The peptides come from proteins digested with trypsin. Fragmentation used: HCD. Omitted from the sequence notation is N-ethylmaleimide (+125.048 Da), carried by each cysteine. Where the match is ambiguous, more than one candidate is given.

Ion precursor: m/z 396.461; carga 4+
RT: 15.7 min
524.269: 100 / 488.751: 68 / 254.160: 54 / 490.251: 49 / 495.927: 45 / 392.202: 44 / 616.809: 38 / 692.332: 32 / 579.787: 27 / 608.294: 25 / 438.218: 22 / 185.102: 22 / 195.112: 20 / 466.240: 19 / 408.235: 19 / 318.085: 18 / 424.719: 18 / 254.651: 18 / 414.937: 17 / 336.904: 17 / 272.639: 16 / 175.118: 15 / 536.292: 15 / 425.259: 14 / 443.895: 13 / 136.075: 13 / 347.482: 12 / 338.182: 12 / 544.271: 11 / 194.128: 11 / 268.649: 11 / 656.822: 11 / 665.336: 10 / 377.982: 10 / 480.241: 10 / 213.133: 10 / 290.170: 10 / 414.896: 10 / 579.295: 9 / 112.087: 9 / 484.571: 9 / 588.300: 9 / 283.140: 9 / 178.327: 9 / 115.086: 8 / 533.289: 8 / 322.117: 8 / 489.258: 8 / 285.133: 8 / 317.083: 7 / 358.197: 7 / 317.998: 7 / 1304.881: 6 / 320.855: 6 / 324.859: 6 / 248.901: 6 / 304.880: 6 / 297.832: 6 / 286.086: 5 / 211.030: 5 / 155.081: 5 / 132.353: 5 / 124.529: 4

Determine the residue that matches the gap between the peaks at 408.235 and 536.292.
The difference is 128.057, which corresponds to glutamine (Q), residue mass 128.059.

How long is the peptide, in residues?
The peptide is 14 residues long.

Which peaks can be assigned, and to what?
175.12 [y1]; 338.18 [y2]; 466.24 [y4]; 692.33 [y6]; 424.72 [y7²⁺]; 488.75 [y8²⁺]; 524.27 [y9²⁺]; 588.30 [y10²⁺]; 616.81 [y11²⁺]; 665.34 [y12²⁺]; 443.90 [y12³⁺]; 495.93 [y13³⁺]; 254.16 [b2]; 408.24 [b4]; 536.29 [b5]; 268.65 [b5²⁺]; 297.83 [b8³⁺]; 392.20 [b11³⁺]; 480.24 [y8-NH3²⁺]; 579.79 [y10-NH3²⁺]; 608.29 [y11-NH3²⁺]; 656.82 [y12-NH3²⁺]; 579.30 [b11-NH3²⁺]; 155.08 [int PG]; 283.14 [int PGQ]; 112.09 [imm R-NH3]; 136.08 [imm Y]

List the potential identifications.
PRPGQAQRPEGAYR
Chance of being right: 0.99

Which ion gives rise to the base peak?
m/z: 524.269 | Ion: y9²⁺ | Description: the last 9 residues (AQRPEGAYR), charge 2+

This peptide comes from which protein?
BY PROTMAP: gi|472588454|gb|EMS25926.1| 40S ribosomal protein s10 [Rhodosporidium toruloides NP11] gi|647396246|emb|CDR38270.1| RHTO0S03e07228g1_1 [Rhodosporidium toruloides] (FGENESH: predicted gene_1.568, A0A0K3C7U8, Rhodotorula toruloides), residues 98 to 111; it is shared, with other genes numbering 1.

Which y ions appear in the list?
y1, y2, y4, y6, y7, y8, y9, y10, y11, y12 and y13.